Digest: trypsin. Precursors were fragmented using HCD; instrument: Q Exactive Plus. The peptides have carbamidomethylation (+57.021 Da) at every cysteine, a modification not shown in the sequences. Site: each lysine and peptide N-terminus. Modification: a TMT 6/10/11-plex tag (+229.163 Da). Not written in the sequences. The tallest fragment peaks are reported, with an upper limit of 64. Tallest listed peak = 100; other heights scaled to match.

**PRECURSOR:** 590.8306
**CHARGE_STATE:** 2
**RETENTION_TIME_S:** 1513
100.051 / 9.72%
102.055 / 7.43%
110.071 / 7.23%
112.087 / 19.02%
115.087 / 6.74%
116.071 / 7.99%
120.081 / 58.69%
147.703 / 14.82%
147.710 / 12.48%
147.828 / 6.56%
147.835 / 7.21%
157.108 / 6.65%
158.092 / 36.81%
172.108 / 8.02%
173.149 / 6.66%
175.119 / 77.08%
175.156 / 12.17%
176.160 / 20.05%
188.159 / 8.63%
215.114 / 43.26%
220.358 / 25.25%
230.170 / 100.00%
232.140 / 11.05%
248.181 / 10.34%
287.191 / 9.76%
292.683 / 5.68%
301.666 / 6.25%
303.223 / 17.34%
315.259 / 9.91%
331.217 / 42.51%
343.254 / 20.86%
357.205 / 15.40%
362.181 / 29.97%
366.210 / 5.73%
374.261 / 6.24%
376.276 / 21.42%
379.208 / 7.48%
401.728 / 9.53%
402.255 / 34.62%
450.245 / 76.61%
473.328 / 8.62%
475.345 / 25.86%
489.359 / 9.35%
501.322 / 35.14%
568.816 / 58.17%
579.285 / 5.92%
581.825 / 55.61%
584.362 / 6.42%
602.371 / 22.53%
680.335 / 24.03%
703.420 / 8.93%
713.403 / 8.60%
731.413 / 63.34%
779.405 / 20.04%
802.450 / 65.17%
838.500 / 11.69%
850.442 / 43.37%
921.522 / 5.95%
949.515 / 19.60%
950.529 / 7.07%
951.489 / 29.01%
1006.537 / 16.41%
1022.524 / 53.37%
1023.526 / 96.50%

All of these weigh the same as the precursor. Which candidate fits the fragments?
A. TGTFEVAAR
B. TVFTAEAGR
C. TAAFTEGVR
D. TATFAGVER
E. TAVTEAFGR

E, namely TAVTEAFGR. Count of matched b and y ions: 4 for A, 6 for B, 6 for C, 6 for D and 16 for E.

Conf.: firm
Peaks accounted for:
Imm-E	102.055
Imm-R-NH3	112.087
Imm-F	120.081
y1-H2O	157.108
y1-NH3	158.092
y1	175.119
y2-NH3	215.114
tag ion	230.170
y2	232.140
a1	303.223
b1	331.217
y3-NH3	362.181
a2	374.261
y3	379.208
b2	402.255
y4	450.245
a3	473.328
b3	501.322
y5	579.285
parent-H2O++	581.825
b4-H2O	584.362
b4	602.371
y6	680.335
a5	703.420
b5-H2O	713.403
b5	731.413
y7	779.405
b6	802.450
y8	850.442
a7	921.522
b7	949.515
b8	1006.537